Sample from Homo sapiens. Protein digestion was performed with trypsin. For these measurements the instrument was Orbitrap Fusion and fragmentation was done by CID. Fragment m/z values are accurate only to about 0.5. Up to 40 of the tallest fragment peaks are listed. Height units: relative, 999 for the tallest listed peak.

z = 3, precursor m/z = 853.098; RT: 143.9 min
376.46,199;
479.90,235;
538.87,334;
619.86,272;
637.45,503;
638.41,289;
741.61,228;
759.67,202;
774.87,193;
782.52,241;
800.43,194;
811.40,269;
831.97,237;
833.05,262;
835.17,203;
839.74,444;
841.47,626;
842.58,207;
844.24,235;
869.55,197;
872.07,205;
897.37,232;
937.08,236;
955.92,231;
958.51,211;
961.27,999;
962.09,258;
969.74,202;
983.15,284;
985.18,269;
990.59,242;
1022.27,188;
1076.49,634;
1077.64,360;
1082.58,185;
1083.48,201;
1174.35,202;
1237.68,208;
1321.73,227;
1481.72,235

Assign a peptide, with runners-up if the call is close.
[+229.1629]-AAYIYFTDFC[+57.0215]PDNLFNK[+229.1629]
ID confidence: 99%

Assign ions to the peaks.
479.90 -> b6++, 538.87 -> y7++, 637.45 -> y3, 741.61 -> b10++, 800.43 -> y11++, 811.40 -> b5, 955.92 -> y13++, 958.51 -> b6, 961.27 -> b14++, 1076.49 -> y7, 1077.64 -> y7 13C, 1082.58 -> b16-H2O++, 1321.73 -> b9, 1481.72 -> b10

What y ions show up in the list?
y3, y7, y11 and y13.

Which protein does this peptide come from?
Syntaxin-binding protein 3 (STXBP3, O00186), residues 105 to 121.

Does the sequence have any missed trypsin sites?
The peptide contains none.

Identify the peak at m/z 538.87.
The peak at m/z 538.87 is assigned to y7++, which represents the last 7 residues (PDNLFNK), charge 2+.